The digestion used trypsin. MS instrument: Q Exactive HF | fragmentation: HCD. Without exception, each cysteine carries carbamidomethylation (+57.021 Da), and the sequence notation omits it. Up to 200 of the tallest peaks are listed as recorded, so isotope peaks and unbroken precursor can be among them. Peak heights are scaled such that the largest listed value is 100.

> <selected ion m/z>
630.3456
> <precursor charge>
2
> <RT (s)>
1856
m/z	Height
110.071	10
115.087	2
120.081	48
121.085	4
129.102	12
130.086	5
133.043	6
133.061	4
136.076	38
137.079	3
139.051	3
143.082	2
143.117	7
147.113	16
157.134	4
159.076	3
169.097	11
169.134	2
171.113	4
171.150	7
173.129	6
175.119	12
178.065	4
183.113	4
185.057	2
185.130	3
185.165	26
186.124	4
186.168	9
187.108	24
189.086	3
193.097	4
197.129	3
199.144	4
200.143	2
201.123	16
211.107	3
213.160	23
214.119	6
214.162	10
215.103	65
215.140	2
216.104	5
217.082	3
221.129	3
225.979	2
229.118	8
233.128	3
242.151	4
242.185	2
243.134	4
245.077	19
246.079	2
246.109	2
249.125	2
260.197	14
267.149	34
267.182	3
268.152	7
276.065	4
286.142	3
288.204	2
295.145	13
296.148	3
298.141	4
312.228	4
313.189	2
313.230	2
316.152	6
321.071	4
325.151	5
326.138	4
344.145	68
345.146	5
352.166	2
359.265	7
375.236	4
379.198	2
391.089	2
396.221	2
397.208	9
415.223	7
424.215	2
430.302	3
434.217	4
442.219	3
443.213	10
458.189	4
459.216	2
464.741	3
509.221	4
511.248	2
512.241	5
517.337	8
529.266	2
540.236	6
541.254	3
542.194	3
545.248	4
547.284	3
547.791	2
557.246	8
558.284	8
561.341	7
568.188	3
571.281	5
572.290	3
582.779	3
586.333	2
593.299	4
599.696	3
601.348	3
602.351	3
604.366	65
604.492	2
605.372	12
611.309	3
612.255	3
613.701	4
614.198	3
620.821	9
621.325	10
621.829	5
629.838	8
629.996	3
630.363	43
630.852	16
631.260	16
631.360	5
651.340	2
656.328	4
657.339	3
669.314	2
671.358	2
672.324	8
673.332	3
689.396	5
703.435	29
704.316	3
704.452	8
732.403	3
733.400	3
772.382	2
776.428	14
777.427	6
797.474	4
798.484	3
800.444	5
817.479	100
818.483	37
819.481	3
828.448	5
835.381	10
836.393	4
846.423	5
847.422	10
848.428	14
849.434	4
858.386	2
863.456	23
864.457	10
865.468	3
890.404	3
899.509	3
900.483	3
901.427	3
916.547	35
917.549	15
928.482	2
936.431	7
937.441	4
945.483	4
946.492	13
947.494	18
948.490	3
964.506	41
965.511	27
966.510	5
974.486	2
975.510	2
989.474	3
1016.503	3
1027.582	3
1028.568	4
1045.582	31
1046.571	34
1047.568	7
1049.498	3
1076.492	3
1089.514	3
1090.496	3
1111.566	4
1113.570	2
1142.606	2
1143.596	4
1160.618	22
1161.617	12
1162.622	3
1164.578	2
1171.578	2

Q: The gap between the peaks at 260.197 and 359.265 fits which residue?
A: The interval measures 99.068 and matches valine (V), residue mass 99.068.

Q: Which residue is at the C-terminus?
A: K = lysine.

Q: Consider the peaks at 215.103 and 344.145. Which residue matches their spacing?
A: The gap equals 129.042 and corresponds to glutamate (E), which has a residue mass of 129.043.

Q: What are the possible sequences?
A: VDEVNVSSAVLK
Conf.: 0.99

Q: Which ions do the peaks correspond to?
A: y1-18 (129.102), y1-17 (130.086), internal-AV-28 (143.117), y1 (147.113), internal-SA (159.076), internal-AV (171.113), internal-VN-28 (186.124), a2 (187.108), internal-EV-28 (201.123), internal-EV-18 (211.107), internal-VN (214.119), b2 (215.103), b2 M+1 (216.104), internal-DE-28 (217.082), internal-EV (229.118), y2-18 (242.185), internal-DE (245.077), internal-DE M+1 (246.079), internal-SSA (246.109), y2 (260.197), internal-VNV (313.189), a3 (316.152), b3-18 (326.138), b3 (344.145), b3 M+1 (345.146), y3 (359.265), y4 (430.302), b4 (443.213), internal-DEVN (458.189), y5 (517.337), y6 (604.366), y6 M+1 (605.372), b6 (656.328), y7 (703.435), y8-17 (800.444), y8 (817.479), y8 M+1 (818.483), y8 M+2 (819.481), b9 (901.427), y9 (916.547), y9 M+1 (917.549), y10-18 (1027.582), y10-17 (1028.568), y10 (1045.582), b11 (1113.570), y11-18 (1142.606), y11-17 (1143.596), y11 (1160.618), y11 M+1 (1161.617), y11 M+2 (1162.622)
Apparently also in the isolation window: LVVVDEQEVVK (2+, m/z 628.86): b2 (213.160), b3 (312.228), y5 (602.351), y7 (846.423), y8 (945.483)